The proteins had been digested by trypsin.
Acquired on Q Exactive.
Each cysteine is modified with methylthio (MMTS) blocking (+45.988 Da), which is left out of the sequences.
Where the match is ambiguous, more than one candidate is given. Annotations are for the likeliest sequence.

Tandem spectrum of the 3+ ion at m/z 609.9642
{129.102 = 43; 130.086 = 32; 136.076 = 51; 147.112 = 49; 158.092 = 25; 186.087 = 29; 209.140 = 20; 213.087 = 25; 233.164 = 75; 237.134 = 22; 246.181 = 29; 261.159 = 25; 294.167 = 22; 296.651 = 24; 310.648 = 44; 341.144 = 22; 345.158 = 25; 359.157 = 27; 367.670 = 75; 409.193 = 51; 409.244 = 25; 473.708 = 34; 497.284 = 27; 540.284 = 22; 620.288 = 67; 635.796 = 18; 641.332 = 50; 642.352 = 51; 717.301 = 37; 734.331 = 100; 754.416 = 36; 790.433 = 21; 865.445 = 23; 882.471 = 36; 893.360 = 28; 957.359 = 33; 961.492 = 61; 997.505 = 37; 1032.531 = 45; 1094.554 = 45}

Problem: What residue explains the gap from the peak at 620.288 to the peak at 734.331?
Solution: It works out to 114.043, which fits asparagine (N) (residue mass 114.043).

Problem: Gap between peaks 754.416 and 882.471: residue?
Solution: The observed gap, 128.055, agrees with the residue mass of glutamine (Q), 128.059.

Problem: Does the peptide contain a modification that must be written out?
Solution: None to report.

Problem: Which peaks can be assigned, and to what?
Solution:
147.11 → y1 +K
246.18 → y2 +V
409.24 → y3 +Y
540.28 → y4 +M
641.33 → y5 +T
754.42 → y6 +L
882.47 → y7 +Q
997.51 → y8 +D
1094.55 → y9 +P
294.17 → b2 +HR
409.19 → b3 +D
620.29 → b5 +PN
310.65 → b5^2+
734.33 → b6 +N
367.67 → b6^2+
473.71 → b8^2+ +PD
129.10 → y1-H2O
130.09 → y1-NH3
865.45 → y7-NH3
717.30 → b6-NH3
359.16 → b6-NH3^2+
635.80 → b11-H2O^2+
213.09 → int DP
341.14 → int PDQ
136.08 → immonium Y

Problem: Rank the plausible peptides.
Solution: {"HRDPNNPDQLTMYVK": "confident"}

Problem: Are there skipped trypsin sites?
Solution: No cut occurred after R2, so the count is 1.